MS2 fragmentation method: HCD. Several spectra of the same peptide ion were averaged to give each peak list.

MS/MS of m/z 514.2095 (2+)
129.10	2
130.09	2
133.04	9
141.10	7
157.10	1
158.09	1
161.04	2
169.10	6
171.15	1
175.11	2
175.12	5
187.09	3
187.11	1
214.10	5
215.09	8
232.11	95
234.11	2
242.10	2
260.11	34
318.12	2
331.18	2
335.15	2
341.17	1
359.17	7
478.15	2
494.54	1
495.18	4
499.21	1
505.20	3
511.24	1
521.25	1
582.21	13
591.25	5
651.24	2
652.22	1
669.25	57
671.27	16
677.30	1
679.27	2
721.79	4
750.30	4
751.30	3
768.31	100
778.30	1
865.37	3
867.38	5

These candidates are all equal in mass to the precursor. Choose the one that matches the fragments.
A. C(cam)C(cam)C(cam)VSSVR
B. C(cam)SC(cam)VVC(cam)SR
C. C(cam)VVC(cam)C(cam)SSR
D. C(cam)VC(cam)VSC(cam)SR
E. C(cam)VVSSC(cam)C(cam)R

The peptide is C(cam)VVSSC(cam)C(cam)R (E). Matched b and y ions per candidate: 2 for A, 3 for B, 6 for C, 4 for D and 9 for E.

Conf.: firm
Labelled peaks: 133.04 is a1 | 158.09 is y1-17 | 169.10 is int VS-18 | 175.12 is y1 | 187.11 is int VS | 232.11 is a2 | 242.10 is b2-18 | 260.11 is b2 | 318.12 is y2-17 | 331.18 is a3 | 335.15 is y2 | 341.17 is b3-18 | 359.17 is b3 | 478.15 is y3-17 | 495.18 is y3 | 505.20 is p-18^2 | 582.21 is y4 | 651.24 is y5-18 | 652.22 is y5-17 | 669.25 is y5 | 750.30 is y6-18 | 751.30 is y6-18+i | 768.31 is y6 | 867.38 is y7